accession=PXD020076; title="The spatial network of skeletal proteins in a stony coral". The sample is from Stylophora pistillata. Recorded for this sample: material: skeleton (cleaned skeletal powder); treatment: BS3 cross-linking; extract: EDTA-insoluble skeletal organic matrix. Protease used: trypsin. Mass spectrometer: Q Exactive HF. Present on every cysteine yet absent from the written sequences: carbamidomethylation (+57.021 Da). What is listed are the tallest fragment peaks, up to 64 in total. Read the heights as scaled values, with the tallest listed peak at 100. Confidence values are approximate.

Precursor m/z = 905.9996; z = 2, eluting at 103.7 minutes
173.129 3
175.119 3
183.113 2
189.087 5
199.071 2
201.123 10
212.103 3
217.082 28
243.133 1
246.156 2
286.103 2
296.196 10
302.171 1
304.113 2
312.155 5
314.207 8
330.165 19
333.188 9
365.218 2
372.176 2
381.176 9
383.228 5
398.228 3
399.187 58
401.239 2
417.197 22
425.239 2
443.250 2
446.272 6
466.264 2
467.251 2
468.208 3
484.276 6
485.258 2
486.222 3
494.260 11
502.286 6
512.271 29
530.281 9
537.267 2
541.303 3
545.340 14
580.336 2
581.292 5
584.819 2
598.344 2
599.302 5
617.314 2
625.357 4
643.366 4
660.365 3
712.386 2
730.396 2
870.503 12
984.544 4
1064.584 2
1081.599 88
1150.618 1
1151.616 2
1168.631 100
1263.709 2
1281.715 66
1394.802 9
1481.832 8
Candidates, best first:
1. SELSIISPNPLDVISAR [very strong, 99%]
Monoisotopic mass: 1809.9836 Da | Error: +0.6 ppm | Cleavages seen: 14 of 16 | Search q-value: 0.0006 | Taxon: Stylophora pistillata | Measured neutral mass: 1809.985 Da
Peaks accounted for: internal LS-28 at 173.129 | y(1) at 175.119 | internal LS-18 at 183.113 | a(2) at 189.087 | b(2)-18 at 199.071 | internal LS at 201.123 | internal PN at 212.103 | b(2) at 217.082 | internal EL at 243.133 | y(2) at 246.156 | internal LSI-18 at 296.196 | a(3) at 302.171 | b(3)-18 at 312.155 | internal LSI at 314.207 | b(3) at 330.165 | y(3) at 333.188 | b(4)-18 at 399.187 | internal SIIS at 401.239 | b(4) at 417.197 | internal PLDV at 425.239 | internal ELSI at 443.250 | y(4) at 446.272 | a(5) at 502.286 | b(5)-18 at 512.271 | b(5) at 530.281 | internal PNPLD at 537.267 | y(10)^2 at 541.303 | y(5) at 545.340 | y(11)^2 at 584.819 | b(6)-18 at 625.357 | b(6) at 643.366 | y(6) at 660.365 | b(7)-18 at 712.386 | b(7) at 730.396 | y(8) at 870.503 | y(9) at 984.544 | y(10) at 1081.599 | y(11)-18 at 1150.618 | y(11) at 1168.631 | y(12)-18 at 1263.709 | y(12) at 1281.715 | y(13) at 1394.802 | y(14) at 1481.832